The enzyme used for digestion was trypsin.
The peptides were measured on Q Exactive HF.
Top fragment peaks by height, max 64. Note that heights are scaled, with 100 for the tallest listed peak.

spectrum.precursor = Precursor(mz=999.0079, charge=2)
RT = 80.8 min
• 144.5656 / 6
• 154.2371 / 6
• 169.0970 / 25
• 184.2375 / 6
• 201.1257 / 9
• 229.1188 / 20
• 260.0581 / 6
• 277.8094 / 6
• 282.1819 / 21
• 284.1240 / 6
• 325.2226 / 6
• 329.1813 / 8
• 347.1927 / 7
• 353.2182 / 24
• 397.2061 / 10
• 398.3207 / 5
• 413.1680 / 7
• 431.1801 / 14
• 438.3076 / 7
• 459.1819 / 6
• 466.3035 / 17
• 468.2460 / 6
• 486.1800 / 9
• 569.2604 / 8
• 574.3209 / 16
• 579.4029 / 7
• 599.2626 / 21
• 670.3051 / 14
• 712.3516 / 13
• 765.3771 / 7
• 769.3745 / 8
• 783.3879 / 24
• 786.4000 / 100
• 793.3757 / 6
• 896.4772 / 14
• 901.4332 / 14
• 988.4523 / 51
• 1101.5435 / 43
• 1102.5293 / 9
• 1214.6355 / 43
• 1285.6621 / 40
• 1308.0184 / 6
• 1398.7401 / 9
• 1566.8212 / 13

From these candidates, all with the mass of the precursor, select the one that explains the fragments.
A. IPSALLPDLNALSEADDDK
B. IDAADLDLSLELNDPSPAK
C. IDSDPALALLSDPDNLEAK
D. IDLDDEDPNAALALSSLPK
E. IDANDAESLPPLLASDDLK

C

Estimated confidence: 0.99
What each peak is: {"786.4000": "y7+", "988.4523": "y9+", "1101.5435": "y10+", "1214.6355": "y11+", "1285.6621": "y12+", "169.0970": "PA internal", "353.2182": "PALA internal", "783.3879": "b8+", "282.1819": "PAL internal", "599.2626": "b6+", "229.1188": "b2+", "466.3035": "PALAL internal", "574.3209": "y5+", "896.4772": "b9+", "431.1801": "b4+", "901.4332": "y8+", "712.3516": "b7+", "1566.8212": "y15+", "397.2061": "DPAL internal", "1398.7401": "y13+", "201.1257": "a2+", "769.3745": "y7-NH3+", "569.2604": "PDNLE internal", "329.1813": "y3-H2O+", "765.3771": "b8-H2O+", "413.1680": "b4-H2O+", "347.1927": "y3+", "284.1240": "DPA internal"}